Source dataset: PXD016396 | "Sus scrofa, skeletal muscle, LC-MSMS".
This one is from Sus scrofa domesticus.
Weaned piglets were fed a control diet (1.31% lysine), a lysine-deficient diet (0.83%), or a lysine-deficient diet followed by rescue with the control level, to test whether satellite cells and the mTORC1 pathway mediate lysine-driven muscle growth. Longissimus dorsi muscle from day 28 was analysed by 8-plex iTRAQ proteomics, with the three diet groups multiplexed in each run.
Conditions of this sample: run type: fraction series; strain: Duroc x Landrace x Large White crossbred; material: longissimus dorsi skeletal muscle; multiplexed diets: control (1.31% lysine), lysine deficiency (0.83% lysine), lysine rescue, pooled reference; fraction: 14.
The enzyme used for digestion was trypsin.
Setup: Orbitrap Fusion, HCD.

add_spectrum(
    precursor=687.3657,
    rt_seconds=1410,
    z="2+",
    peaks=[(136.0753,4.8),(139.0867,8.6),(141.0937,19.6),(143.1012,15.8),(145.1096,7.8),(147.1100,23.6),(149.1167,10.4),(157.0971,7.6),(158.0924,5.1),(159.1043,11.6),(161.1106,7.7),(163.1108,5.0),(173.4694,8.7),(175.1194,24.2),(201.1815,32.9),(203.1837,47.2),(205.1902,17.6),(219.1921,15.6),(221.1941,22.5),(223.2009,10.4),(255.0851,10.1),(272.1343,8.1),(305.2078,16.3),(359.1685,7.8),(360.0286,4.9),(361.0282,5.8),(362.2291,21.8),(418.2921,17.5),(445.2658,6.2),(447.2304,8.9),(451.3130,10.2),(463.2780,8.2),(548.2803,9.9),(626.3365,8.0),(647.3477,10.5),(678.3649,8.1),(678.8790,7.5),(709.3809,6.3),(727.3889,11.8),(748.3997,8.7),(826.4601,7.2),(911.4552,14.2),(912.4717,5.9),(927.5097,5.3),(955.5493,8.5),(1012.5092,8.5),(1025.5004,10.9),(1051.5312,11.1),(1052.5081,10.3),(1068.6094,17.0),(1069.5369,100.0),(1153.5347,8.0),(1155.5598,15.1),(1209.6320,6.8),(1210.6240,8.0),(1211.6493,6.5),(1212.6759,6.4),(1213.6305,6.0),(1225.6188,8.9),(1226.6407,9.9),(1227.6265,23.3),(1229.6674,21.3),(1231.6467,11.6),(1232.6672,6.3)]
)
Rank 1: (+304.21)-GTYTVTASNR - 0.99
Modifications: an iTRAQ 8-plex tag on the N-terminus; Chemical formula: C51[13C]7H96N17[15N]O20; Monoisotopic mass: 1372.7253 Da; Observed mass: 1372.717 Da; Order not fixed by the main ion series: A7-N9
Annotated peaks:
- y1, 175.1194
- y4, 447.2304
- y5, 548.2803
- y6, 647.3477
- y7, 748.3997
- y8, 911.4552
- y9, 1012.5092
- b1, 362.2291
- b2, 463.2780
- b3, 626.3365
- b4, 727.3889
- b5, 826.4601
- b6, 927.5097
- y1-NH3, 158.0924
- y2-NH3, 272.1343
- y3-NH3, 359.1685
- b2-H2O, 445.2658
- b4-H2O, 709.3809
- p-H2O++, 678.3649
- Y immonium, 136.0753